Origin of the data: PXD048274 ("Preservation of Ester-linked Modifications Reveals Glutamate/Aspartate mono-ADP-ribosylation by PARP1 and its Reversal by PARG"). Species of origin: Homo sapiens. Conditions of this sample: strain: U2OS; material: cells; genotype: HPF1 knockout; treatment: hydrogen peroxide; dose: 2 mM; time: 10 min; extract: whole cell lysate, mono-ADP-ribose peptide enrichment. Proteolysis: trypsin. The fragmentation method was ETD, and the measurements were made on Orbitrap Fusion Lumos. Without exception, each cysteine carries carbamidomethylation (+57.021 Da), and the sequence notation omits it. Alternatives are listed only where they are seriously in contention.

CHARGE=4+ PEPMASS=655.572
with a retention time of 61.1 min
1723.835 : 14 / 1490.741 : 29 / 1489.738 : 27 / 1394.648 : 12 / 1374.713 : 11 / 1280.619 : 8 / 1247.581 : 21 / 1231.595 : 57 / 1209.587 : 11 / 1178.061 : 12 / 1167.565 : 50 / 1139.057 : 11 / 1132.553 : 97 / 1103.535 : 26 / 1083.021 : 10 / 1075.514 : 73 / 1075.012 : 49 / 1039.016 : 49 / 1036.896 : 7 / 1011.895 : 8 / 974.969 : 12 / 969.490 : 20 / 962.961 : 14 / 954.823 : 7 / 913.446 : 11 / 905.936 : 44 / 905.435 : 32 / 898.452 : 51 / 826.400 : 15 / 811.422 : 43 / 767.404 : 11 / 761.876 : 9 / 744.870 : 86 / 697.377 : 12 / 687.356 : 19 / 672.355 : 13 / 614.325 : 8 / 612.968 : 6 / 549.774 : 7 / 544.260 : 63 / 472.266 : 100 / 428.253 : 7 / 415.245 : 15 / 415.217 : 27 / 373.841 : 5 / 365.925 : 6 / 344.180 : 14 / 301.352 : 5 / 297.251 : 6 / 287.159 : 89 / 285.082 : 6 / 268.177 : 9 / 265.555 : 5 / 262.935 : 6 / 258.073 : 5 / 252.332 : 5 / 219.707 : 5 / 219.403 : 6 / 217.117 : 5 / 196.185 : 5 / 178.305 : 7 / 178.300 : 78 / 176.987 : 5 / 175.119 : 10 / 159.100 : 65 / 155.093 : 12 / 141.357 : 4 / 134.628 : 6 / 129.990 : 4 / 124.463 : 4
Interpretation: HLFGQPNSAYDFKTNNPKEAGQR - high, 99%
Modifications: none; Source protein: Structural maintenance of chromosomes protein 2 (SMC2, O95347); Residues: 946-968; Measured neutral mass: 2618.259 Da
Peak labels: c1 = 155.093; z1 = 159.100; y1 = 175.119; c2 = 268.177; z2 = 287.159; z3 = 344.180; z4 = 415.217; c3 = 415.245; c4 = 472.266; z5 = 544.260; z10^2 = 549.774; z6 = 672.355; z12^2 = 687.356; c6 = 697.377; z13^2 = 744.870; c13^2 = 761.876; c7 = 811.422; z14^2 = 826.400; c8 = 898.452; z16^2 = 905.435; z16^2 isotope = 905.936; c9 = 969.490; c17^2 = 974.969; c18^2 = 1039.016; z19^2 = 1075.012; z19^2 isotope = 1075.514; c19^2 = 1103.535; c10 = 1132.553; c20^2 = 1139.057; c21^2 = 1167.565; c22^2 = 1231.595; c11 = 1247.581; z12+H = 1374.713; c12 = 1394.648; z13+H = 1489.738; z13+H isotope = 1490.741; z15+H = 1723.835